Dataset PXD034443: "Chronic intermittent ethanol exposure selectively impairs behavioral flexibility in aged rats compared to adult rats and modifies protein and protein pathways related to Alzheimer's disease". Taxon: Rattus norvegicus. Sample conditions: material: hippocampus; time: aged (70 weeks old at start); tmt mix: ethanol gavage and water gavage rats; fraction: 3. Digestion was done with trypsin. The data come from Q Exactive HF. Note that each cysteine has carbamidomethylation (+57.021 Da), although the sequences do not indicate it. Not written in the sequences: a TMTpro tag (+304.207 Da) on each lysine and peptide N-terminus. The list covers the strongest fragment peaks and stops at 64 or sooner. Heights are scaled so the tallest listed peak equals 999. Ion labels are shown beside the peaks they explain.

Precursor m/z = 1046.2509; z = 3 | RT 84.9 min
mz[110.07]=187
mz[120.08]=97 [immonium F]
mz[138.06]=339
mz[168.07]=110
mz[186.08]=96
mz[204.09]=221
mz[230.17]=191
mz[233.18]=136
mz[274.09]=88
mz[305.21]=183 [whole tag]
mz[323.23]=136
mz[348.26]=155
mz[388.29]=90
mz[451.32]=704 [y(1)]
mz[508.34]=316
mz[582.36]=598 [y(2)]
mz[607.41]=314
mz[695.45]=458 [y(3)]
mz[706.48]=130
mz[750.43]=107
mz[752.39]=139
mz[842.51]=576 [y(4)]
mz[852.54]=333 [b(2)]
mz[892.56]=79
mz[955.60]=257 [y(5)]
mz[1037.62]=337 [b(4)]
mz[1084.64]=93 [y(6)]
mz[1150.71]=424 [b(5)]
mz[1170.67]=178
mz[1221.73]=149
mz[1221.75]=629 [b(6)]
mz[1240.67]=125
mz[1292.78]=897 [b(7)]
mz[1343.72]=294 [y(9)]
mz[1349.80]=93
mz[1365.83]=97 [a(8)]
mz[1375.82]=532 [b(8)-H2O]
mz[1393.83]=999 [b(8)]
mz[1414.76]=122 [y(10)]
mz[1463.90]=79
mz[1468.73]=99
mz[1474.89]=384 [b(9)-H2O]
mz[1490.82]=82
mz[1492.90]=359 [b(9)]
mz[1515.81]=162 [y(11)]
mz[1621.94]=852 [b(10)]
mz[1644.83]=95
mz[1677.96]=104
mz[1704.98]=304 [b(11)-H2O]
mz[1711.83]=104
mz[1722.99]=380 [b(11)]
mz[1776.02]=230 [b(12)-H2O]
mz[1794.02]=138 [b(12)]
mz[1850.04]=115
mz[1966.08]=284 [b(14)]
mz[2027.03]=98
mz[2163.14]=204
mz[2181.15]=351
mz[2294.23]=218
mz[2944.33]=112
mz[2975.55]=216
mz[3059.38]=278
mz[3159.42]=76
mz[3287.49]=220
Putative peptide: KN(deam)GQLAATVETAGDSELFLMK
Est. probability: 0.99
PTMs: deamidation on N2 | Formula: C120[13C]21H233N27[15N]6O43S | Share of listed intensity explained: 65% | Bond coverage: 17 of 20 | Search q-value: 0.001 | Residues the ladder does not order: K1-N2, G3-Q4, G13-D14